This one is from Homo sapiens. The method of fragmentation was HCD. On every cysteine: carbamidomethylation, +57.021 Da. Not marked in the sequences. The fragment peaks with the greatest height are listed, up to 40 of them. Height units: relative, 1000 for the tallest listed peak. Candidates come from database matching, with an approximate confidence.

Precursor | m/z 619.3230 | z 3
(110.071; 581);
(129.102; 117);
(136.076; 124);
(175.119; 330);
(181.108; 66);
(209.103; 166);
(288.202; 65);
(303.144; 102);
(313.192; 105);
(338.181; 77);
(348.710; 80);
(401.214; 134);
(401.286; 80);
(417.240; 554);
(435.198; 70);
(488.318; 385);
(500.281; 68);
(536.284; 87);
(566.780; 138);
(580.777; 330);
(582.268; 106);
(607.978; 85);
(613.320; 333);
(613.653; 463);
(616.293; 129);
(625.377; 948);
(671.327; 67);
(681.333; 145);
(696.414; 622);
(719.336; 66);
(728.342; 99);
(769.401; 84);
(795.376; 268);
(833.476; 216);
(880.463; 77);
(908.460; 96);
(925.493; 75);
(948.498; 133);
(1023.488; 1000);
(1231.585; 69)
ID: YRDFVNLDHAHSLLR
Confidence in the match: firm, 99%
Other contenders: none in contention
PTMs: none
Formula: C83H126N26O23
Monoisotopic mass: 1854.9489 Da
Precursor mass error: -0.9 ppm
Intensity explained: 90%
Bond coverage: 12 of 14
Source protein: Programmed cell death protein 2-like (PDCD2L, Q9BRP1)
Species: Homo sapiens
Neutral mass: 1854.947 Da
Peak identities: 1023.488 -> b8; 625.377 -> y5; 696.414 -> y6; 110.071 -> Imm-H; 417.240 -> y7++; 613.653 -> precursor-NH3+++; 488.318 -> y4; 613.320 -> precursor-H2O+++; 175.119 -> y1; 580.777 -> b9++; 795.376 -> b6; 833.476 -> y7; 209.103 -> internal HA; 681.333 -> b5; 948.498 -> y8; 616.293 -> b10++; 136.076 -> Imm-Y; 582.268 -> b4; 313.192 -> y5++; 303.144 -> b2-NH3; 728.342 -> b12++; 908.460 -> b7; 348.710 -> y6++; 401.286 -> y3; 880.463 -> a7; 338.181 -> internal HSL; 435.198 -> b3; 1231.585 -> b10; 181.108 -> internal HA-CO; 719.336 -> b12-H2O++; 288.202 -> y2